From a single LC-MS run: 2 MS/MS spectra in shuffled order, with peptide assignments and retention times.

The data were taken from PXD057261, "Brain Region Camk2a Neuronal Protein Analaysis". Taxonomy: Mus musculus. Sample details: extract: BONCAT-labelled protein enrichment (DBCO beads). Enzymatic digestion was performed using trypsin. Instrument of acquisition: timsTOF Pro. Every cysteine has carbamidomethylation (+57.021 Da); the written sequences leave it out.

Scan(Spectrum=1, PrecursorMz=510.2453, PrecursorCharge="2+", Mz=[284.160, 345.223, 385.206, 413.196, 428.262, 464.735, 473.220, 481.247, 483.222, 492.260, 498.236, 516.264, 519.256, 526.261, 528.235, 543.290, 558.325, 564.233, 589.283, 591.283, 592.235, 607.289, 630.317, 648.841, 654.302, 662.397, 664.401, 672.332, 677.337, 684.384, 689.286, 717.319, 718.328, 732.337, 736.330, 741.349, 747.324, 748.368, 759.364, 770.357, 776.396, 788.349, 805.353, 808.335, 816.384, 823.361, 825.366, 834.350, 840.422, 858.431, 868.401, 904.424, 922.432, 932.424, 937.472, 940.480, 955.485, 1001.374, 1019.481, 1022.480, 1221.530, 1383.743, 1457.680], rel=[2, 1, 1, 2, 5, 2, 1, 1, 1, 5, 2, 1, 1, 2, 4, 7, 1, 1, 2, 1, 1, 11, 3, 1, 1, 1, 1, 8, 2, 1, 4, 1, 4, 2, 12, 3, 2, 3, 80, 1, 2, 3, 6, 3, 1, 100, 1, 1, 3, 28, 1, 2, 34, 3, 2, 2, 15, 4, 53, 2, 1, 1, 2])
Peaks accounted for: 823.361 (y7); 759.364 (y7-64); 1019.481 (precursor); 922.432 (y8); 858.431 (y8-64); 736.330 (y6); 607.289 (y5); 672.332 (y6-64); 543.290 (y5-64); 805.353 (y7-18); 492.260 (y4); 428.262 (y4-64); 718.328 (y6-18); 528.235 (b5); 788.349 (b7); 904.424 (y8-18); 589.283 (y5-18); 284.160 (b3); 345.223 (y3)
Leading candidate: PVSEDM(ox)LGR (99%)
Elution time: 9.4 minutes

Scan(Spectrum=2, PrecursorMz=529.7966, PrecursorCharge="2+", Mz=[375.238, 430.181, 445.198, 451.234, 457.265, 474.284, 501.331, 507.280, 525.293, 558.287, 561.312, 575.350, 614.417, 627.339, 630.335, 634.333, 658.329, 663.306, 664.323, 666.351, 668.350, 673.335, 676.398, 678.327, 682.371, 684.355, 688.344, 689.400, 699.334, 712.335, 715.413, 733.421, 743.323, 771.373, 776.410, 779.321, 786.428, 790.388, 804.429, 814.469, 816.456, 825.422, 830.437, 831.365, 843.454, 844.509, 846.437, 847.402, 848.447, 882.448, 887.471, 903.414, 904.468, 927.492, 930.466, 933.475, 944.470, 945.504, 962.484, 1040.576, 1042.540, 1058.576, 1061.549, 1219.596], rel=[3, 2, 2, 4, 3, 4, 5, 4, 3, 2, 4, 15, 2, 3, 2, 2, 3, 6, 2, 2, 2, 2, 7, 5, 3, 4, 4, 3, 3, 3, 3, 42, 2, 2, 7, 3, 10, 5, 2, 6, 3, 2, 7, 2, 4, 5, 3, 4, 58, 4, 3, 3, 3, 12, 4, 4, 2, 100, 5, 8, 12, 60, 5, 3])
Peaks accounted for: 945.504 (y9); 848.447 (y8); 733.421 (y7); 575.350 (y5); 927.492 (y9-18); 676.398 (y6); 830.437 (y8-18); 684.355 (b7); 375.238 (y3); 715.413 (y7-18); 666.351 (b7-18)
Leading candidate: LPDGTTVTVR (99%)
Elution time: 16.7 minutes